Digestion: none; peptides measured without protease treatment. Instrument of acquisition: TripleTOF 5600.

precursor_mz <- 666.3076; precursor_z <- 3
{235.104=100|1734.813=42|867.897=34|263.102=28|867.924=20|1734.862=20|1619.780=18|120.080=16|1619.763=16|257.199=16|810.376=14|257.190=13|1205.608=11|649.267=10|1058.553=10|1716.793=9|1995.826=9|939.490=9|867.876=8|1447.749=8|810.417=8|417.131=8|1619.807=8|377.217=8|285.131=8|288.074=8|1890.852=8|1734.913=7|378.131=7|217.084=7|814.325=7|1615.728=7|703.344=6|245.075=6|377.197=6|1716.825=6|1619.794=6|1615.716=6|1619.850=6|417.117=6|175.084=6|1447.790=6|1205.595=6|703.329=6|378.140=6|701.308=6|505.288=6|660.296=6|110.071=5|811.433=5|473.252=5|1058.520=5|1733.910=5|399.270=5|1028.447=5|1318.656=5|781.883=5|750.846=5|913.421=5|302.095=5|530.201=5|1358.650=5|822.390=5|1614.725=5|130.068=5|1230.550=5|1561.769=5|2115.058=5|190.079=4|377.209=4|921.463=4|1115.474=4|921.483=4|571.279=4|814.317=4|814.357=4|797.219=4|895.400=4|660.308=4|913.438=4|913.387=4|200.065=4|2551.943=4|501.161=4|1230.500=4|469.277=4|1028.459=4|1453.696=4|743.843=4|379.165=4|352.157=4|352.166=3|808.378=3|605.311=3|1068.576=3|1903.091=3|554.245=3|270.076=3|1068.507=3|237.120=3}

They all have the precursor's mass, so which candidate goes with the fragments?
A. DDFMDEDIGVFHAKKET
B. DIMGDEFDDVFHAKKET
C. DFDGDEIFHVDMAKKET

Result: C, DFDGDEIFHVDMAKKET. Tally of matched b and y ions: 5 for A, 2 for B and 15 for C.

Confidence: 0.99
Assigned peaks: a(2) (235.104); y(15) (1734.813); y(15)^2+ (867.897); b(2) (263.102); y(14) (1619.780); F immonium (120.080); internal-KK (257.199); y(14)^2+ (810.376); y(15)-H2O (1716.793); y(12) (1447.749); b(4)-H2O (417.131); internal-FH (285.131); b(3) (378.131); internal-DE-CO (217.084); internal-DE (245.075); y(10) (1205.595); y(4) (505.288); parent-H2O^3+ (660.296); H immonium (110.071); y(9) (1058.520); y(11) (1318.656); y(13)^2+ (781.883); internal-GDE (302.095); y(7) (822.390); y(3) (377.209); y(8) (921.463); internal-HVD (352.157)